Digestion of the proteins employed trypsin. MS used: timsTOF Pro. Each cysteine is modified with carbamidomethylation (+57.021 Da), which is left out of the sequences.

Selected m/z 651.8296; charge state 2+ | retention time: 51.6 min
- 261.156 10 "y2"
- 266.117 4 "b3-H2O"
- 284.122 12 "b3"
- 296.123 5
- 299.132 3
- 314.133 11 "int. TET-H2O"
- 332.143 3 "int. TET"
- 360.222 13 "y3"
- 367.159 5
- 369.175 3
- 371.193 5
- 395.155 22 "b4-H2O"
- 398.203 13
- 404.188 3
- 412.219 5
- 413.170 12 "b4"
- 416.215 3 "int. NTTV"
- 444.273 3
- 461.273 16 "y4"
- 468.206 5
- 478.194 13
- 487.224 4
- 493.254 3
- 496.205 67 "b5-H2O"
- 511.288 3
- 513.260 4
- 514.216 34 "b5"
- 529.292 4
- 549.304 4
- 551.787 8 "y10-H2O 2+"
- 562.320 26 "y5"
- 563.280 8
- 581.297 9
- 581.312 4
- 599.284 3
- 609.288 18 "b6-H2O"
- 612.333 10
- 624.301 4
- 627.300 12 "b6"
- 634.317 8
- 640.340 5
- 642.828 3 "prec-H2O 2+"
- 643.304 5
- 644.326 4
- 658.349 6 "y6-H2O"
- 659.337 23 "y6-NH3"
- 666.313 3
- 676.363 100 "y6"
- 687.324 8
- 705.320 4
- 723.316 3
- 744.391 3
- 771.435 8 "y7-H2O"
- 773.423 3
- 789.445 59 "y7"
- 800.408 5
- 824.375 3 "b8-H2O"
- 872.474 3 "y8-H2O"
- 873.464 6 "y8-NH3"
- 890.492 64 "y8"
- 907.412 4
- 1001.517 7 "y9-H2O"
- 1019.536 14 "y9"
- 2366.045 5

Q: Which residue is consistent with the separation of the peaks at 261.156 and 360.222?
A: A difference of 99.066 is observed; it matches valine (V), residue mass 99.068.

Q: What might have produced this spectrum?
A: [Gln->pyro-Glu]-QATETINTTVNK
Conf.: very strong, 99%
Also possible: none

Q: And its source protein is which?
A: Reticulon-like protein 1 (rtn1, P53694), residues 297 to 308.

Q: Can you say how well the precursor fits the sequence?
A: The m/z calculates to 651.8304, so the error is -1.3 ppm.